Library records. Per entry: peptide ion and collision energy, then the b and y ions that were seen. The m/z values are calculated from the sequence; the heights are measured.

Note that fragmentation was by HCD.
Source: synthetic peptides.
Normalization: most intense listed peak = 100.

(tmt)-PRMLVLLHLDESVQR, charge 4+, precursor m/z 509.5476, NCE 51
- 175.119;100 = y1
- 242.166;22 = b2²⁺
- 303.178;13 = y2
- 307.686;22 = b3²⁺
- 364.228;51 = b4²⁺
- 402.246;10 = y3
- 413.762;70 = b5²⁺
- 470.304;46 = b6²⁺
- 483.324;7 = b2
- 489.278;26 = y4
- 526.846;10 = b7²⁺
- 614.365;7 = b3
- 618.321;30 = y5
- 727.449;21 = b4
- 733.348;25 = y6
- 826.517;49 = b5
- 846.432;11 = y7
- 939.601;20 = b6
- 1052.685;4 = b7

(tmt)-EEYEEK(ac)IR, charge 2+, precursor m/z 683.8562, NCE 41
- 175.119;100 = y1
- 288.203;16 = y2
- 359.213;44 = b1
- 458.309;41 = y3
- 488.255;58 = b2
- 587.351;40 = y4
- 651.319;38 = b3
- 716.394;11 = y5
- 780.361;60 = b4
- 879.457;33 = y6
- 909.404;55 = b5
- 1008.500;26 = y7
- 1079.509;17 = b6

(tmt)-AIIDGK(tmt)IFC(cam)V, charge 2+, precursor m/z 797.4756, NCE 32
- 278.117;10 = y2
- 301.207;52 = b1
- 414.291;54 = b2
- 425.185;4 = y3
- 527.375;25 = b3
- 528.845;37 = b6²⁺
- 585.387;59 = b7²⁺
- 642.402;100 = b4
- 658.921;68 = b8²⁺
- 699.424;3 = b5
- 738.936;52 = b9²⁺
- 895.527;4 = y5
- 952.549;79 = y6
- 1056.682;3 = b6
- 1067.576;24 = y7
- 1169.766;4 = b7
- 1180.660;29 = y8
- 1293.744;21 = y9

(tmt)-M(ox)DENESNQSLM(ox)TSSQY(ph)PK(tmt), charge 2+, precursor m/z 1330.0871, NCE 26
- 376.276;6 = y1
- 377.206;6 = b1
- 473.328;100 = y2
- 492.233;24 = b2
- 621.275;14 = b3
- 716.358;23 = y3
- 735.318;7 = b4
- 864.361;24 = b5
- 931.449;20 = y5
- 951.393;9 = b6
- 1018.481;16 = y6
- 1065.436;14 = b7
- 1119.528;21 = y7
- 1193.494;17 = b8
- 1266.564;79 = y8
- 1379.648;8 = y9
- 1393.610;14 = b10
- 1466.680;12 = y10
- 1540.646;8 = b11
- 1728.725;8 = b13
- 1795.813;9 = y13

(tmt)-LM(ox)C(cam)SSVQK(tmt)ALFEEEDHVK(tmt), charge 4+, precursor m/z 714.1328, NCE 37
- 306.705;36 = y3²⁺
- 343.254;13 = b1
- 364.219;13 = y4²⁺
- 376.276;100 = y1
- 428.740;6 = y5²⁺
- 475.344;77 = y2
- 490.290;4 = b2
- 493.261;9 = y6²⁺
- 557.783;1 = y7²⁺
- 612.403;26 = y3
- 631.317;4 = y8²⁺
- 644.359;1 = y12³⁺
- 677.382;6 = y13³⁺
- 687.859;3 = y9²⁺
- 704.888;10 = b8²⁺
- 706.393;4 = y14³⁺
- 727.430;14 = y4
- 737.352;3 = b4
- 740.407;16 = b9²⁺
- 793.729;3 = b16³⁺
- 796.949;13 = b10²⁺
- 824.384;6 = b5
- 856.473;9 = y5
- 870.483;7 = b11²⁺
- 902.006;3 = y11²⁺
- 923.453;4 = b6
- 935.004;7 = b12²⁺
- 966.036;3 = y12²⁺
- 985.515;9 = y6
- 999.526;6 = b13²⁺
- 1051.511;3 = b7
- 1064.047;3 = b14²⁺
- 1114.558;7 = y7
- 1121.560;17 = b15²⁺
- 1239.624;3 = b17²⁺
- 1261.626;7 = y8
- 1374.710;1 = y9
- 1445.747;1 = y10

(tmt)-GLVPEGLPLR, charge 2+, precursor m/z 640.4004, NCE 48
- 175.119;54 = y1
- 287.192;79 = b1
- 288.203;7 = y2
- 385.256;15 = y3
- 400.276;100 = b2
- 498.340;5 = y4
- 499.344;71 = b3
- 555.361;19 = y5
- 596.397;1 = b4
- 684.404;2 = y6
- 725.440;11 = b5
- 781.457;10 = y7
- 782.461;16 = b6
- 880.525;2 = y8
- 895.545;2 = b7

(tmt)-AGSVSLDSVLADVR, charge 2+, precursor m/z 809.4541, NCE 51
- 175.119;82 = y1
- 274.187;100 = y2
- 301.207;17 = b1
- 358.229;17 = b2
- 389.214;2 = y3
- 445.261;37 = b3
- 544.329;20 = b4
- 631.361;24 = b5
- 744.445;4 = b6
- 759.436;4 = y7
- 859.472;22 = b7
- 946.504;5 = b8

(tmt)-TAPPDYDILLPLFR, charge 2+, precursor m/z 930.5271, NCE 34
- 175.119;13 = y1
- 322.187;2 = y2
- 331.218;42 = b1
- 402.255;100 = b2
- 499.308;5 = b3
- 532.324;19 = y4
- 645.408;6 = y5
- 681.377;2 = y11²⁺
- 711.387;26 = b5
- 729.903;48 = y12²⁺
- 758.492;5 = y6
- 765.422;1 = y13²⁺
- 871.576;33 = y7
- 874.451;1 = b6
- 986.603;3 = y8
- 989.478;18 = b7
- 1102.562;4 = b8
- 1149.667;21 = y9
- 1215.646;6 = b9
- 1264.694;3 = y10
- 1328.730;7 = b10
- 1361.746;9 = y11
- 1458.799;32 = y12
- 1529.836;7 = y13

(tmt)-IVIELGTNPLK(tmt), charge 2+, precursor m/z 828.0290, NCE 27
- 343.254;82 = b1
- 376.276;93 = y1
- 442.323;78 = b2
- 555.407;53 = b3
- 586.413;100 = y3
- 684.449;72 = b4
- 700.456;29 = y4
- 797.533;90 = b5
- 801.503;29 = y5
- 854.555;58 = b6
- 858.525;91 = y6
- 955.603;30 = b7
- 971.609;51 = y7
- 1069.646;39 = b8
- 1100.651;56 = y8
- 1213.735;44 = y9
- 1279.782;20 = b10
- 1312.804;42 = y10

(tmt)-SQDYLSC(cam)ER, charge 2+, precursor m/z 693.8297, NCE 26
- 175.119;36 = y1
- 304.162;3 = y2
- 317.202;12 = b1
- 445.261;8 = b2
- 464.192;3 = y3
- 551.224;6 = y4
- 560.288;100 = b3
- 664.308;7 = y5
- 723.351;17 = b4
- 827.372;96 = y6
- 836.435;26 = b5
- 923.467;13 = b6
- 942.399;7 = y7
- 1070.457;7 = y8
- 1083.498;7 = b7
- 1212.540;24 = b8

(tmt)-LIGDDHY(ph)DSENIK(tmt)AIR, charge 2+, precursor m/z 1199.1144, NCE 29
- 175.119;33 = y1
- 288.203;51 = y2
- 343.254;30 = b1
- 359.240;15 = y3
- 456.338;35 = b2
- 513.360;9 = b3
- 628.387;87 = b4
- 716.498;14 = y4
- 743.414;100 = b5
- 827.911;11 = y11²⁺
- 829.582;7 = y5
- 880.473;6 = b6
- 885.425;20 = y12²⁺
- 943.625;15 = y6
- 971.449;7 = y14²⁺
- 1027.991;14 = y15²⁺
- 1112.059;5 = b15²⁺
- 1123.502;7 = b7
- 1238.529;26 = b8
- 1654.815;12 = y11

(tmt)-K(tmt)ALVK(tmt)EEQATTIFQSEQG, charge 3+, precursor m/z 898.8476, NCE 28
- 204.098;37 = y2
- 333.140;3 = y3
- 420.173;9 = y4
- 548.231;8 = y5
- 614.441;5 = b5²⁺
- 678.963;5 = b6²⁺
- 695.299;10 = y6
- 743.484;8 = b7²⁺
- 807.513;11 = b8²⁺
- 843.032;21 = b9²⁺
- 944.080;54 = b11²⁺
- 1000.622;100 = b12²⁺
- 1074.156;66 = b13²⁺
- 1138.185;55 = b14²⁺
- 1181.701;17 = b15²⁺
- 1246.222;29 = b16²⁺

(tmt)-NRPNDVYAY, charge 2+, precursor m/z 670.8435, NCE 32
- 182.081;21 = y1
- 253.118;16 = y2
- 344.213;3 = b1
- 356.209;11 = b4²⁺
- 413.722;100 = b5²⁺
- 416.182;3 = y3
- 463.256;34 = b6²⁺
- 500.314;8 = b2
- 544.788;66 = b7²⁺
- 580.307;51 = b8²⁺
- 711.410;2 = b4
- 826.437;28 = b5
- 841.373;3 = y7
- 925.505;17 = b6
- 997.474;2 = y8
- 1088.569;11 = b7
- 1159.606;6 = b8

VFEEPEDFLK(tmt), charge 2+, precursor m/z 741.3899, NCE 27
- 247.144;34 = b2
- 376.187;26 = b3
- 376.276;29 = y1
- 489.279;81 = y6²⁺
- 489.360;24 = y2
- 505.229;27 = b4
- 553.800;10 = y7²⁺
- 602.282;3 = b5
- 618.321;5 = y8²⁺
- 636.428;16 = y3
- 691.856;4 = y9²⁺
- 731.325;2 = b6
- 751.455;14 = y4
- 846.352;2 = b7
- 880.498;6 = y5
- 977.551;100 = y6
- 993.420;3 = b8
- 1106.593;11 = y7
- 1235.636;8 = y8